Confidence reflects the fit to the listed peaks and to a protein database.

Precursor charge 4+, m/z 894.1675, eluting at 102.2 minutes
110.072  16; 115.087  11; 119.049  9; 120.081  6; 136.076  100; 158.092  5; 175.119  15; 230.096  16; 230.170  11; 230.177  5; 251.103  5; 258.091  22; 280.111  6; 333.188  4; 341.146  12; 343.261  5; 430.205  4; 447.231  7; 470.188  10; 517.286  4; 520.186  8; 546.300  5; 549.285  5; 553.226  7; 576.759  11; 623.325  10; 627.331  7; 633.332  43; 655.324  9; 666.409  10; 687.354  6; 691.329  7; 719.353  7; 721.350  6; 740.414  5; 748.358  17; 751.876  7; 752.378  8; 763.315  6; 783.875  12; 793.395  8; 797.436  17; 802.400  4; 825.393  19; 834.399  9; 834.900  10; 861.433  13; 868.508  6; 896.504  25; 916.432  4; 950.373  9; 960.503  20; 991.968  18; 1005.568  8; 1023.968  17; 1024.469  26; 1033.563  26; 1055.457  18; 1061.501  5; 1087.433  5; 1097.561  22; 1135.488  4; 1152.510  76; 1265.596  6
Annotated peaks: 175.119 y1; 333.188 y3; 447.231 y4; 546.300 y5; 633.332 y6; 748.358 y7; 1055.457 y9; 1152.510 y10; 576.759 y10++; 1265.596 y11; 691.329 b4; 861.433 b6; 960.503 b7; 1097.561 b8; 549.285 b8++; 655.324 b10++; 719.353 b11++; 783.875 b12++; 834.399 b13++; 1023.968 b16++; 158.092 y1-NH3; 430.205 y4-NH3; 1135.488 y10-NH3; 627.331 b4-CH4SO; 740.414 b5-CH4SO; 797.436 b6-CH4SO; 896.504 b7-CH4SO; 1033.563 b8-CH4SO; 825.393 b13-H2O++; 230.096 int. PC(+57.02)-CO; 258.091 int. PC(+57.02); 341.146 int. PDQ; 470.188 int. PDQE; 520.186 int. PC(+57.02)FD; 110.072 H immonium; 120.081 F immonium; 136.076 Y immonium; 230.170 cleaved tag; 834.900 b13++ iso1; 1024.469 b16++ iso1
Best match: (+229.16)-GM(+15.99)QELGVHPDQETYTDYVIPC(+57.02)FDSVNSAR, 99%
PTMs: a TMT 6/10/11-plex tag on the N-terminus, oxidation on M2 and carbamidomethylation on C21
Formula: C151[13C]4H234N39[15N]O53S2
Precursor mass error: +0.5 ppm
Explained intensity: 80%
Backbone bonds with an ion: 18 of 28
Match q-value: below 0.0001
From protein: Leucine-rich PPR motif-containing protein, mitochondrial (LRPPRC, P42704)
Residues: 464-492
Order taken from the database: G1-E4, L5-G6, P9-D10, Y14-D16, Y17-V18, C21-F22, S27-A28

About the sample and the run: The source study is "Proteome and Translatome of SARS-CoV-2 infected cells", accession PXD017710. Taxonomy: Homo sapiens. Sample details: run type: fraction series; material: cells; fraction: 3. Digestion of the proteins employed trypsin. Acquired on Q Exactive HF with HCD.